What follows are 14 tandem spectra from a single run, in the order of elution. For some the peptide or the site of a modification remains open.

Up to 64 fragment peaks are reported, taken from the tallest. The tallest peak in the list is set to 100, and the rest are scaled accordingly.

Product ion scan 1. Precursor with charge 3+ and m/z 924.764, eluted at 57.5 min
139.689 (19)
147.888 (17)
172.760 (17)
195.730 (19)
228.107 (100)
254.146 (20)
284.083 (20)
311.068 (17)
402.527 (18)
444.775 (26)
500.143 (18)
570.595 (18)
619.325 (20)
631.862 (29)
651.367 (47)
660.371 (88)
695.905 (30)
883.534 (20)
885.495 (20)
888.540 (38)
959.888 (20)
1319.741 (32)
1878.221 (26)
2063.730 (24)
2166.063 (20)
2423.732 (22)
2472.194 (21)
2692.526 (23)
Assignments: 888.540 (b4) | 444.775 (b4^2) | 631.862 (b8^2) | 1319.741 (b9 +G) | 660.371 (b9^2) | 651.367 (b9-H2O^2)
Assignment: (+229.16)-K(+229.16)VSDVTSSGVQSFDEEEGDANN
Estimated confidence: about even

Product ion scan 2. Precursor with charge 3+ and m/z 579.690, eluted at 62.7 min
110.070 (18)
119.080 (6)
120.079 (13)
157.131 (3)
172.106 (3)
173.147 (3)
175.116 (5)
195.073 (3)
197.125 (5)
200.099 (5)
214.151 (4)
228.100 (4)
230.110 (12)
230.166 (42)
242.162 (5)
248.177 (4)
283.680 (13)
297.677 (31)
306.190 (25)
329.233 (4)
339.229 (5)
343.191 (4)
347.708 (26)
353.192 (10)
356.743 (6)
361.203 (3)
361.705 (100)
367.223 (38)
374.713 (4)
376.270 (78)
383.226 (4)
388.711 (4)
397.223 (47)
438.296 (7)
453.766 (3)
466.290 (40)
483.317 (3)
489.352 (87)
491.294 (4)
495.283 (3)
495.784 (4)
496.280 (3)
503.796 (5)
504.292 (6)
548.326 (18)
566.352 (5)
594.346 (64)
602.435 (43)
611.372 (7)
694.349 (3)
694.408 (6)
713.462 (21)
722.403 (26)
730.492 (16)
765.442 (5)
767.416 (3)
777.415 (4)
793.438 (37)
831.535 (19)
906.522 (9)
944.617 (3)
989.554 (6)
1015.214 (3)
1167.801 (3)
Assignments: 376.270 (y1 +K(+229.16)) | 489.352 (y2 +L) | 602.435 (y3 +L) | 730.492 (y4 +Q) | 831.535 (y5 +T) | 944.617 (y6 +L) | 367.223 (b1 +(+229.16)-H) | 466.290 (b2 +V) | 594.346 (b3 +Q) | 297.677 (b3^2) | 722.403 (b4 +Q) | 361.705 (b4^2) | 793.438 (b5 +A) | 397.223 (b5^2) | 906.522 (b6 +L) | 453.766 (b6^2) | 504.292 (b7^2 +T) | 713.462 (y4-NH3) | 353.192 (b4-NH3^2) | 388.711 (b5-NH3^2) | 989.554 (b7-H2O) | 495.283 (b7-H2O^2) | 339.229 (a1) | 438.296 (a2) | 566.352 (a3) | 694.408 (a4) | 765.442 (a5) | 172.106 (internal QA-CO) | 200.099 (internal QA) | 230.110 (internal TQ) | 343.191 (internal LTQ) | 110.070 (imm. H) | 230.166 (whole tag) | 495.784 (b7-H2O^2 isotope)
Assignment: (+229.16)-HVQQALTQLLK(+229.16)
Estimated confidence: almost certain
Residues the ladder does not order: none

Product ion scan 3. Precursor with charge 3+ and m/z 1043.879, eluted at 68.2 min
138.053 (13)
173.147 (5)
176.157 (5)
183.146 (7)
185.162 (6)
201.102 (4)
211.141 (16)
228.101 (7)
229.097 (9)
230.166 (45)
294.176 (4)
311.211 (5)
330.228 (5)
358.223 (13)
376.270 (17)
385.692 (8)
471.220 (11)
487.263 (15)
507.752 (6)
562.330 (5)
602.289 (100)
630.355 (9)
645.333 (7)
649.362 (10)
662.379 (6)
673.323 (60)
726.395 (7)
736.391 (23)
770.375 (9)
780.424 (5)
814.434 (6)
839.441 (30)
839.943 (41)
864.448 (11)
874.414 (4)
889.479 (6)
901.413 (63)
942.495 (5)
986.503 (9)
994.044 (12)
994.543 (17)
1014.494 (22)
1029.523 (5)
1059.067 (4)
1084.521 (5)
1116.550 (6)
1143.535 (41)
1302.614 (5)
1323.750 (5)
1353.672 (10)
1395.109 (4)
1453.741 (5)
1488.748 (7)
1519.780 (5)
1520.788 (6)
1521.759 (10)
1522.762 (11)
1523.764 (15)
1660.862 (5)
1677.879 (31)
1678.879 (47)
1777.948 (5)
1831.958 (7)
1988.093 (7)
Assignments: 376.270 (y1 +K(+229.16)) | 562.330 (y3 +GE) | 649.362 (y4 +S) | 736.391 (y5 +S) | 864.448 (y6 +Q) | 726.395 (y9^2 +ETK(+229.16)) | 1677.879 (y11 +PE) | 839.441 (y11^2) | 994.044 (y14^2 +PLV) | 358.223 (b1 +(+229.16)-Q) | 487.263 (b2 +E) | 602.289 (b3 +D) | 673.323 (b4 +A) | 770.375 (b5 +P) | 901.413 (b6 +M) | 1014.494 (b7 +I) | 1143.535 (b8 +E) | 1353.672 (b10 +PL) | 1660.862 (y11-NH3) | 330.228 (a1) | 645.333 (a4) | 986.503 (a7) | 183.146 (internal PL-CO) | 201.102 (internal PM-CO) | 211.141 (internal PL) | 229.097 (internal PM) | 471.220 (internal PMIE) | 814.434 (internal PEETK(+229.16)) | 942.495 (internal PEETK(+229.16)Q) | 230.166 (whole tag) | 839.943 (y11^2 isotope) | 994.543 (y14^2 isotope) | 1678.879 (y11 isotope)
Assignment: (+229.16)-QEDAPMIEPLVPEETK(+229.16)QSSGEK(+229.16)
Estimated confidence: almost certain
Residues the ladder does not order: P9-L10, P12-E13, E14-K16, G20-E21

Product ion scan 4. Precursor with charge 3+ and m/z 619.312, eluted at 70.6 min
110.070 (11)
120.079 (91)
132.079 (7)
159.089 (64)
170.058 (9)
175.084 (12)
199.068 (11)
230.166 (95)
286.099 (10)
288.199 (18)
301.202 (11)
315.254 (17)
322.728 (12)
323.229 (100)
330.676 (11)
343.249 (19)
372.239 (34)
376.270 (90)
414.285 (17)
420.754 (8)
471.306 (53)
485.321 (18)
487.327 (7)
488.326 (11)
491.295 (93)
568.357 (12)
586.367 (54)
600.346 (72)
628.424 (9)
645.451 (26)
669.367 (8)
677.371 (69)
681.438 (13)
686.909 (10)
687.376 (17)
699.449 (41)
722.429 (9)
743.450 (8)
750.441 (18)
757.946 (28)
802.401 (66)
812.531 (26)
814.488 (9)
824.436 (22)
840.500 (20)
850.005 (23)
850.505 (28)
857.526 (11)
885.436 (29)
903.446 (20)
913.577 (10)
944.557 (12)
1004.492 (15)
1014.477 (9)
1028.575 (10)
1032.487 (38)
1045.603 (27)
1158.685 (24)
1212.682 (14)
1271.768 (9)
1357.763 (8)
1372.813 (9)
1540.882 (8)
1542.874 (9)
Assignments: 376.270 (y1 +K(+229.16)) | 491.295 (y2 +D) | 677.371 (y3 +W) | 824.436 (y4 +F) | 301.202 (b1 +(+229.16)-A) | 372.239 (b2 +A) | 471.306 (b3 +V) | 600.346 (b4 +E) | 687.376 (b5 +S) | 802.401 (b6 +D) | 903.446 (b7 +T) | 1032.487 (b8 +E) | 330.676 (y3-NH3^2) | 669.367 (b5-H2O) | 885.436 (b7-H2O) | 1014.477 (b8-H2O) | 1004.492 (a8) | 120.079 (imm. F) | 159.089 (imm. W) | 230.166 (whole tag)
Assignment: (+229.16)-AAVESDTEFWDK(+229.16)
Estimated confidence: almost certain
Residues the ladder does not order: none
Probably co-isolated: (+229.16)-IAATILTSPDLRK(+229.16)/3 at m/z 619.72, with 414.285 (b2) | 485.321 (b3) | 586.367 (b4) | 645.451 (y3) | 699.449 (b5) | 812.531 (b6) | 857.526 (y5) | 913.577 (b7) | 944.557 (y6) | 1045.603 (y7) | 1158.685 (y8) | 1212.682 (b10) | 1271.768 (y9) | 1372.813 (y10)

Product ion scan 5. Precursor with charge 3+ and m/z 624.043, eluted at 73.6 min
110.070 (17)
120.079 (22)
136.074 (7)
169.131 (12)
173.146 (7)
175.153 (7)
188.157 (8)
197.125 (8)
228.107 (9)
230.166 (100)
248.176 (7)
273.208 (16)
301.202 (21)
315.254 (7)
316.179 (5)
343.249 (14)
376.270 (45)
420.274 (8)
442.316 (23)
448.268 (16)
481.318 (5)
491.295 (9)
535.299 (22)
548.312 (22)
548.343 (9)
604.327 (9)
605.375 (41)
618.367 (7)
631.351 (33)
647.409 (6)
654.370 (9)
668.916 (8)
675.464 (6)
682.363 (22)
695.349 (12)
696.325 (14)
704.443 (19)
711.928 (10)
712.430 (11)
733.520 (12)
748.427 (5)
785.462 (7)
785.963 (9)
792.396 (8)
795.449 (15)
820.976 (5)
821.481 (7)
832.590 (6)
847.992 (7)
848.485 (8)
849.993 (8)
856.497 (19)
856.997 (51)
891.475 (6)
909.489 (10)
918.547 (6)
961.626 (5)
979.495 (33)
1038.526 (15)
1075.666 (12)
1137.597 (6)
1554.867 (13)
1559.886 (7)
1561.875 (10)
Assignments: 376.270 (y1 +K(+229.16)) | 733.520 (y2 +K(+229.16)) | 832.590 (y3 +V) | 961.626 (y4 +E) | 481.318 (y4^2) | 1075.666 (y5 +N) | 711.928 (y8^2 +SFL) | 785.462 (y9^2 +F) | 301.202 (b1 +(+229.16)-A) | 448.268 (b2 +F) | 535.299 (b3 +S) | 682.363 (b4 +F) | 795.449 (b5 +L) | 909.489 (b6 +N) | 1038.526 (b7 +E) | 1137.597 (b8 +V) | 891.475 (b6-H2O) | 273.208 (a1) | 420.274 (a2) | 654.370 (a4) | 618.367 (p-NH3^3) | 120.079 (imm. F) | 230.166 (whole tag) | 712.430 (y8^2 isotope) | 785.963 (y9^2 isotope)
Assignment: (+229.16)-AFSFLNEVK(+229.16)K(+229.16)
Estimated confidence: almost certain
Residues the ladder does not order: none

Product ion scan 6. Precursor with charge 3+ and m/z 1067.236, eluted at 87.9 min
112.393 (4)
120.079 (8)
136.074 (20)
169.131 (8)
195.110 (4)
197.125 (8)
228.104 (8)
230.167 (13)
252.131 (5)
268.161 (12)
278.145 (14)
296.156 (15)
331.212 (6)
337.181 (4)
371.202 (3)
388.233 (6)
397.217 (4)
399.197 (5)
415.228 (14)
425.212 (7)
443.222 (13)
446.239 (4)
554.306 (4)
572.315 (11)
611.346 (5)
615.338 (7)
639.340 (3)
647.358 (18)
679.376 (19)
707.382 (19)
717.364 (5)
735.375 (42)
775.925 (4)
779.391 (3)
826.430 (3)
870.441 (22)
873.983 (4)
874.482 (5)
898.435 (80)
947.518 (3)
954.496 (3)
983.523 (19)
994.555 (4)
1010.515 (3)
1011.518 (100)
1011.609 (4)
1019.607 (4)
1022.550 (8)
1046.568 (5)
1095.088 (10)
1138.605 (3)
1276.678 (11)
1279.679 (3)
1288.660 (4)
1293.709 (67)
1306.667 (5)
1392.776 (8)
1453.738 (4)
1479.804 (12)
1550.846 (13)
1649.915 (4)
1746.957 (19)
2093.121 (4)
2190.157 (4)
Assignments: 679.376 (y7) | 1293.709 (y10 +PC(+57.02)K(+229.16)) | 647.358 (y10^2) | 1392.776 (y11 +V) | 1479.804 (y12 +S) | 1550.846 (y13 +A) | 775.925 (y13^2) | 1649.915 (y14 +V) | 1746.957 (y15 +P) | 873.983 (y15^2) | 947.518 (y16^2 +F) | 1046.568 (y18^2 +PT) | 1095.088 (y19^2 +P) | 331.212 (b1 +(+229.16)-T) | 388.233 (b2 +G) | 572.315 (b4 +PS) | 735.375 (b5 +Y) | 898.435 (b6 +Y) | 1011.518 (b7 +L) | 1306.667 (b10 +PPT) | 1453.738 (b11 +F) | 1019.607 (y8-NH3) | 1276.678 (y10-NH3) | 554.306 (b4-H2O) | 717.364 (b5-H2O) | 1288.660 (b10-H2O) | 707.382 (a5) | 870.441 (a6) | 983.523 (a7) | 169.131 (internal PV-CO) | 195.110 (internal PP) | 197.125 (internal PV) | 268.161 (internal PVA) | 278.145 (internal PPT-H2O) | 296.156 (internal PPT) | 415.228 (internal FPVA) | 443.222 (internal PPTF) | 615.338 (internal PC(+57.02)K(+229.16)) | 639.340 (internal PPTFPV) | 826.430 (internal PC(+57.02)K(+229.16)PGG) | 120.079 (imm. F) | 136.074 (imm. Y) | 230.167 (whole tag) | 874.482 (y15^2 isotope)
Assignment: (+229.16)-TGPSYYLPPTFPVASVPC(+57.02)K(+229.16)PGGPVPR
Estimated confidence: almost certain
Residues the ladder does not order: P3-S4, P9-T10, P17-K19, P20-R26

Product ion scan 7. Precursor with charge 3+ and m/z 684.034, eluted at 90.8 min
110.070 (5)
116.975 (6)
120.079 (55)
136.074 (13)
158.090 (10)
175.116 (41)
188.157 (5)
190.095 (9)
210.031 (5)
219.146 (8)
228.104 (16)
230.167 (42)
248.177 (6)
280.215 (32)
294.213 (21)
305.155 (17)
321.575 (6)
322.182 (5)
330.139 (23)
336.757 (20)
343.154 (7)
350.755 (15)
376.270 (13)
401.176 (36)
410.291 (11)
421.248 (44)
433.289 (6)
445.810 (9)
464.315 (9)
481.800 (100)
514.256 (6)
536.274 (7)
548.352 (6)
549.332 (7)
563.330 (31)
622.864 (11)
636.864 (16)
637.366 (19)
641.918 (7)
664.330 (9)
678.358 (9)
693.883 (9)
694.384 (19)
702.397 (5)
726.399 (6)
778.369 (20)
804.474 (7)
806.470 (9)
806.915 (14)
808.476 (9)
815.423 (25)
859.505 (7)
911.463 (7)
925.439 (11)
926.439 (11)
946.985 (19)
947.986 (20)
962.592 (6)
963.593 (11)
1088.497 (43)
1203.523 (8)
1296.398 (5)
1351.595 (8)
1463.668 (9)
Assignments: 175.116 (y1 +R) | 322.182 (y2 +F) | 421.248 (y3 +V) | 536.274 (y4 +D) | 664.330 (y5 +Q) | 778.369 (y6 +N) | 925.439 (y7 +F) | 1088.497 (y8 +Y) | 1203.523 (y9 +D) | 1463.668 (y11 +LF) | 294.213 (b1^2 +(+229.16)-K(+229.16)) | 350.755 (b2^2 +L) | 962.592 (b4 +FD) | 481.800 (b4^2) | 563.330 (b5^2 +Y) | 636.864 (b6^2 +F) | 693.883 (b7^2 +N) | 815.423 (b9^2 +QD) | 158.090 (y1-NH3) | 305.155 (y2-NH3) | 806.915 (b9-NH3^2) | 678.358 (p-NH3^3) | 343.154 (internal QDV) | 120.079 (imm. F) | 136.074 (imm. Y) | 230.167 (whole tag) | 637.366 (b6^2 isotope) | 926.439 (y7 isotope)
Assignment: (+229.16)-K(+229.16)LFDYFNQDVFR
Estimated confidence: almost certain
Residues the ladder does not order: none

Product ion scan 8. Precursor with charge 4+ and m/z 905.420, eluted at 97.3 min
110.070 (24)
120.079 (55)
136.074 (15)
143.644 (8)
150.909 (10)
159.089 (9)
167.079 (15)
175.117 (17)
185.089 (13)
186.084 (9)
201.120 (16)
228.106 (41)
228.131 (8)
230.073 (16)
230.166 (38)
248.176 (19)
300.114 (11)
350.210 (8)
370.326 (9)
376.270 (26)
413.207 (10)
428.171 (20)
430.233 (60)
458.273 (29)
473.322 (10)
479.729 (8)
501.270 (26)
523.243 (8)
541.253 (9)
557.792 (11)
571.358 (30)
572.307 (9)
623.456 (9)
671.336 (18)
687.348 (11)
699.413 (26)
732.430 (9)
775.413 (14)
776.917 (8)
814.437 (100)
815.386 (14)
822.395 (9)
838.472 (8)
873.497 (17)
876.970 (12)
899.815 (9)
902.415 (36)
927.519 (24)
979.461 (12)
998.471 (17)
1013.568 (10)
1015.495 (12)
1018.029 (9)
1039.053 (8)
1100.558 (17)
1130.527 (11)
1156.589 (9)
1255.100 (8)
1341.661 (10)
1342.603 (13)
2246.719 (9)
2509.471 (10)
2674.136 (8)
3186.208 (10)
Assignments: 175.117 (y1 +R) | 430.233 (y4 +PGT) | 501.270 (y5 +A) | 572.307 (y6 +A) | 815.386 (y8 +EN) | 902.415 (y9 +S) | 1015.495 (y10 +I) | 1130.527 (y11 +D) | 458.273 (b2 +(+229.16)-VE) | 571.358 (b3 +I) | 699.413 (b4 +Q) | 814.437 (b5 +D) | 927.519 (b6 +I) | 1156.589 (b8 +ND) | 1341.661 (b10 +NA) | 413.207 (y4-NH3) | 998.471 (y10-NH3) | 1342.603 (y13-CH4SO) | 2674.136 (y25-H2O) | 167.079 (internal PS-H2O) | 185.089 (internal PS) | 186.084 (internal NA) | 201.120 (internal IS) | 228.131 (internal IN) | 230.073 (internal ND) | 300.114 (internal PSD) | 428.171 (internal PSDQ) | 541.253 (internal PSDQI) | 120.079 (imm. F) | 230.166 (whole tag)
Assignment: (+229.16)-VEIQDINDNAPSFPSDQIEM(+15.99)DISENAAPGTR
Estimated confidence: highly likely
Residues the ladder does not order: V1-E2, N7-D8, N9-A10, P11-M20, E24-N25, P28-T30

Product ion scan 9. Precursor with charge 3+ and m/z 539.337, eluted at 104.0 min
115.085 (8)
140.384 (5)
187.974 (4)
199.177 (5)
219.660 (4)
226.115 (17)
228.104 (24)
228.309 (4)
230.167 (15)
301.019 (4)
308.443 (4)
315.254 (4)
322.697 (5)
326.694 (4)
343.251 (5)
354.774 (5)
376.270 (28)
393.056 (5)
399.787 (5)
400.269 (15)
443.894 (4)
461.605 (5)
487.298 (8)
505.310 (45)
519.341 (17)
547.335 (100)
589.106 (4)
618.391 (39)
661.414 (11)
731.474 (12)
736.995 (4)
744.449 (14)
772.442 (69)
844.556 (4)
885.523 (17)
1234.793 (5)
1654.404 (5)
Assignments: 376.270 (y1 +K(+229.16)) | 505.310 (y2 +E) | 618.391 (y3 +L) | 731.474 (y4 +L) | 844.556 (y5 +I) | 343.251 (b1 +(+229.16)-L) | 400.269 (b2 +G) | 547.335 (b3 +F) | 772.442 (b5 +PQ) | 885.523 (b6 +I) | 487.298 (y2-H2O) | 315.254 (a1) | 519.341 (a3) | 744.449 (a5) | 226.115 (internal PQ) | 230.167 (whole tag)
Assignment: (+229.16)-LGFPQILLEK(+229.16)
Estimated confidence: almost certain
Residues the ladder does not order: P4-Q5

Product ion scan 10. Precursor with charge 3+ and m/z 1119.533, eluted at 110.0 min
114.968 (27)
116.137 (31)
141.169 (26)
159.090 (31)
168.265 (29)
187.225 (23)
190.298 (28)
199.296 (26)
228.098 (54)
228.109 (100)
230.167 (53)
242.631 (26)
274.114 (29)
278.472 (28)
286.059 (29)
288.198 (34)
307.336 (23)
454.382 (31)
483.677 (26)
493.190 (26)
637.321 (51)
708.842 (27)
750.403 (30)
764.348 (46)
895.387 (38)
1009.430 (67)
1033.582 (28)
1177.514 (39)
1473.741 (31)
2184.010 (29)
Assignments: 288.198 (y2 +IR) | 637.321 (y5 +GYE) | 750.403 (y6 +L) | 1033.582 (y9 +GIL) | 764.348 (b6) | 895.387 (b7 +M) | 1009.430 (b8 +N) | 1473.741 (y13-CH4SO) | 1177.514 (b10-H2O) | 159.090 (imm. W) | 230.167 (whole tag)
Assignment: (+229.16)-GSSSSEMNVSWEPVLQDM(+15.99)NGILLGYEIR
Estimated confidence: about even

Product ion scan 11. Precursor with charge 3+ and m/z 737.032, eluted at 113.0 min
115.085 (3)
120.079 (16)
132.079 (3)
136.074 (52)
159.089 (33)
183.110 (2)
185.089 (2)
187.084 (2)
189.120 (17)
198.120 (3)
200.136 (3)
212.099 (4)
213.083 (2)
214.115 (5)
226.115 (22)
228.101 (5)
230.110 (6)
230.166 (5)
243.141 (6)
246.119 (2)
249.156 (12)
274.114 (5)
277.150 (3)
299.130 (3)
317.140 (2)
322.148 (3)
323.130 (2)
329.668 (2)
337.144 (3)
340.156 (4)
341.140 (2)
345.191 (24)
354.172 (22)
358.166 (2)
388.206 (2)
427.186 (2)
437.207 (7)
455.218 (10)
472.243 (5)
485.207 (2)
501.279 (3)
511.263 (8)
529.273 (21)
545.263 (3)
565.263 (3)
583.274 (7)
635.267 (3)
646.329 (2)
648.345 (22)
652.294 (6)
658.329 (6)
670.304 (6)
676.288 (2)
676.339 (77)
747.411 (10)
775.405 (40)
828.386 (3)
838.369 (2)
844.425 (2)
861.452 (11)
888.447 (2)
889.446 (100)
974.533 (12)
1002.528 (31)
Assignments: 189.120 (y2 +LG) | 345.191 (b1 +(+229.16)-D) | 529.273 (b3 +PS) | 676.339 (b4 +F) | 775.405 (b5 +V) | 889.446 (b6 +N) | 1002.528 (b7 +I) | 511.263 (b3-H2O) | 658.329 (b4-H2O) | 501.279 (a3) | 648.345 (a4) | 747.411 (a5) | 861.452 (a6) | 974.533 (a7) | 185.089 (internal PS) | 198.120 (internal PQ-CO) | 212.099 (internal QT-H2O) | 214.115 (internal VN) | 226.115 (internal PQ) | 230.110 (internal QT) | 246.119 (internal SW-CO) | 249.156 (internal YL-CO) | 274.114 (internal SW) | 277.150 (internal YL) | 299.130 (internal TQS-H2O) | 317.140 (internal TQS) | 340.156 (internal QQT-H2O) | 354.172 (internal PQQ) | 358.166 (internal QQT) | 455.218 (internal PQQT) | 545.263 (internal PSFVN) | 583.274 (internal PQQTQ) | 670.304 (internal PQQTQS) | 120.079 (imm. F) | 136.074 (imm. Y) | 159.089 (imm. W) | 230.166 (whole tag)
Assignment: (+229.16)-DPSFVNIPQQTQSWYLG
Estimated confidence: highly likely
Residues the ladder does not order: P2-S3, P8-Y15, L16-G17

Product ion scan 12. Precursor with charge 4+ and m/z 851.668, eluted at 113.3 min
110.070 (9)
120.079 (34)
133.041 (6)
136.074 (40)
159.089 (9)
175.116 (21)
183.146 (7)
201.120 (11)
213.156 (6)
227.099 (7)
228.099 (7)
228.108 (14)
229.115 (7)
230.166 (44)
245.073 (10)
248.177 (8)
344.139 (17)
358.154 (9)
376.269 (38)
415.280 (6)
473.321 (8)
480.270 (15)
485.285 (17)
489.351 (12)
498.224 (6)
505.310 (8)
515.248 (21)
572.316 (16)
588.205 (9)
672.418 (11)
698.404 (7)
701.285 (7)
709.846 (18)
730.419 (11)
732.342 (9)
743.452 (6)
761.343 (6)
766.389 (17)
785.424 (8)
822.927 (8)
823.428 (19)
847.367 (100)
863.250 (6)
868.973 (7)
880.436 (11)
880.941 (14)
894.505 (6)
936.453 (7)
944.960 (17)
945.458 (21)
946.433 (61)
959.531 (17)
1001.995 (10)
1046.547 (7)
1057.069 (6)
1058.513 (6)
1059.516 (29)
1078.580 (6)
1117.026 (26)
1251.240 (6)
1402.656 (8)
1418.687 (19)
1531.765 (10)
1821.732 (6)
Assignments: 175.116 (y1 +R) | 515.248 (y4 +PQD) | 959.531 (y6 +SK(+229.16)) | 480.270 (y6^2) | 1418.687 (y10) | 709.846 (y10^2) | 1531.765 (y11 +I) | 766.389 (y11^2) | 822.927 (y12^2 +I) | 880.436 (y13^2 +D) | 944.960 (y14^2 +E) | 485.285 (b3 +(+229.16)-PSA) | 572.316 (b4 +S) | 732.342 (b5 +C(+57.02)) | 847.367 (b6 +D) | 946.433 (b7 +V) | 1059.516 (b8 +L) | 1402.656 (b11 +LDD) | 498.224 (y4-NH3) | 936.453 (y14-NH3^2) | 201.120 (internal IS) | 213.156 (internal VL) | 229.115 (internal LD) | 245.073 (internal ED) | 344.139 (internal LDD) | 358.154 (internal DIE) | 133.041 (imm. C(cam)) | 230.166 (whole tag) | 880.941 (y13^2 isotope) | 945.458 (y14^2 isotope)
Assignment: (+229.16)-PSASC(+57.02)DVLLDDIEDIISQEDSK(+229.16)PQDR
Estimated confidence: almost certain
Residues the ladder does not order: P1-A3, L9-D11, S17-D20, S21-K22, P23-D25

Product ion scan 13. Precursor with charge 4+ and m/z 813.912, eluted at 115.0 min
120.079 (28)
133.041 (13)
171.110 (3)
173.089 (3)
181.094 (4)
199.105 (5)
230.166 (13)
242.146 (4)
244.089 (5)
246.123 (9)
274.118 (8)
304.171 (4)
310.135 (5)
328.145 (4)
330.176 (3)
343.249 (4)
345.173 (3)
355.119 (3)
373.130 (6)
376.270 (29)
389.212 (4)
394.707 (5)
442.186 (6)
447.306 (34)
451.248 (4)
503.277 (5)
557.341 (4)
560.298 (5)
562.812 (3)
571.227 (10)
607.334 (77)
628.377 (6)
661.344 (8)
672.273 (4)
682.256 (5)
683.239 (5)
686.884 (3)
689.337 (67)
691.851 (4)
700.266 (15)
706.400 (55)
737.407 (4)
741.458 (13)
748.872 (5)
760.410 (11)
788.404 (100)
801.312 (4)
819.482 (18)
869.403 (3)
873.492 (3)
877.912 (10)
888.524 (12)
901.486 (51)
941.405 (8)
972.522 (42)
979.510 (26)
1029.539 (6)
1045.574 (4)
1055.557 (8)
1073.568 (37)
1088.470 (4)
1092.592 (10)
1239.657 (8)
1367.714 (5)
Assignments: 376.270 (y1 +K(+229.16)) | 447.306 (y2 +A) | 607.334 (y3 +C(+57.02)) | 304.171 (y3^2) | 706.400 (y4 +V) | 819.482 (y5 +I) | 979.510 (y6 +C(+57.02)) | 1092.592 (y7 +L) | 1239.657 (y8 +F) | 1367.714 (y9 +Q) | 343.249 (b1 +(+229.16)-L) | 503.277 (b2 +C(+57.02)) | 560.298 (b3 +G) | 689.337 (b4 +E) | 788.404 (b5 +V) | 901.486 (b6 +L) | 972.522 (b7 +A) | 1073.568 (b8 +T) | 1055.557 (b8-H2O) | 661.344 (a4) | 760.410 (a5) | 873.492 (a6) | 1045.574 (a8) | 171.110 (internal TP-CO) | 173.089 (internal AT) | 181.094 (internal TP-H2O) | 199.105 (internal TP) | 242.146 (internal IQ) | 244.089 (internal EN) | 246.123 (internal LC(+57.02)-CO) | 274.118 (internal LC(+57.02)) | 310.135 (internal PTE-H2O) | 328.145 (internal PTE) | 355.119 (internal ENE-H2O) | 373.130 (internal ENE) | 389.212 (internal IQF) | 442.186 (internal PTEN) | 571.227 (internal PTENE) | 700.266 (internal PTENEE) | 120.079 (imm. F) | 133.041 (imm. C(cam)) | 230.166 (whole tag)
Assignment: (+229.16)-LC(+57.02)GEVLATPTENEEIQFLC(+57.02)IVC(+57.02)AK(+229.16)
Estimated confidence: almost certain
Residues the ladder does not order: P9-I15

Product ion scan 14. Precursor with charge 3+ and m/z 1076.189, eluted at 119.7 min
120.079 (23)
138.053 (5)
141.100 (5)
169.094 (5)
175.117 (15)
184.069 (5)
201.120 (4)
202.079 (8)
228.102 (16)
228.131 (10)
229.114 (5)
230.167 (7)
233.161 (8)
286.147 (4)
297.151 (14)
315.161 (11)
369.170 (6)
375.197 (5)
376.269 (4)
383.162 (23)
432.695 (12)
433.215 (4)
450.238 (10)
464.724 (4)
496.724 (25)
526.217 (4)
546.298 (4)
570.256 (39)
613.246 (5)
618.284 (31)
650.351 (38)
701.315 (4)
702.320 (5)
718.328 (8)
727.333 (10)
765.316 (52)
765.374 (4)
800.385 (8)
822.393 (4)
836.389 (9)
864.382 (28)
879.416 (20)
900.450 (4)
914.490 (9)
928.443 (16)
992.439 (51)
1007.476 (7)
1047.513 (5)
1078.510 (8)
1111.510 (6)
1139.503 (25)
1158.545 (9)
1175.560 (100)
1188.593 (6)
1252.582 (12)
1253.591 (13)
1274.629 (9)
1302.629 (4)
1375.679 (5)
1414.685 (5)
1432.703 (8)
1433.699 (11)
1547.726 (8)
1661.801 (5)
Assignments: 175.117 (y1 +R) | 450.238 (y3 +FQ) | 650.351 (y5 +SI) | 765.374 (y6 +D) | 879.416 (y8 +GG) | 1007.476 (y9 +Q) | 1078.510 (y10 +A) | 1175.560 (y11 +P) | 1274.629 (y12 +V) | 1375.679 (y13 +T) | 1432.703 (y14 +G) | 1547.726 (y15 +D) | 618.284 (b4) | 765.316 (b5 +M(+15.99)) | 864.382 (b6 +V) | 992.439 (b7 +Q) | 1139.503 (b8 +F) | 1252.582 (b9 +I) | 286.147 (y2-NH3) | 433.215 (y3-NH3) | 546.298 (y4-NH3) | 1158.545 (y11-NH3) | 1414.685 (y14-H2O) | 822.393 (y16-NH3^2) | 701.315 (b5-CH4SO) | 800.385 (b6-CH4SO) | 928.443 (b7-CH4SO) | 1188.593 (b9-CH4SO) | 1302.629 (b10-CH4SO) | 1661.801 (b13-H2O) | 836.389 (a6) | 1111.510 (a8) | 141.100 (internal PA-CO) | 169.094 (internal PA) | 184.069 (internal NS-H2O) | 201.120 (internal SI) | 202.079 (internal NS) | 228.131 (internal VQ) | 229.114 (internal LD) | 297.151 (internal PAQ) | 315.161 (internal INS) | 375.197 (internal VQF) | 526.217 (internal PAQGGD) | 120.079 (imm. F) | 230.167 (whole tag) | 1253.591 (b9 isotope) | 1433.699 (y14 isotope)
Assignment: (+229.16)-DASDM(+15.99)VQFINSILDGTVPAQGGDSIFQR
Estimated confidence: almost certain
Residues the ladder does not order: D1-D4, N10-L13, S24-I25, F26-Q27

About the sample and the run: This one is from Mus musculus. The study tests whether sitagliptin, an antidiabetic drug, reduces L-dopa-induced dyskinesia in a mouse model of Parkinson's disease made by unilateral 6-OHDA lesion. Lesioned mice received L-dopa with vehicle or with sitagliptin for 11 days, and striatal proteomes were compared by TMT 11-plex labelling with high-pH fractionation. Striatal proteins digested on S-Trap with trypsin/LysC, TMT 11-plex labelled, pooled, high-pH reversed-phase fractionated into 24 fractions; nanoLC on C18 with Orbitrap Exploris 240 plus FAIMS Pro (CV -45/-60), HCD MS/MS. The digest was prepared with trypsin. Precursors were fragmented using HCD; instrument: Orbitrap Exploris 240.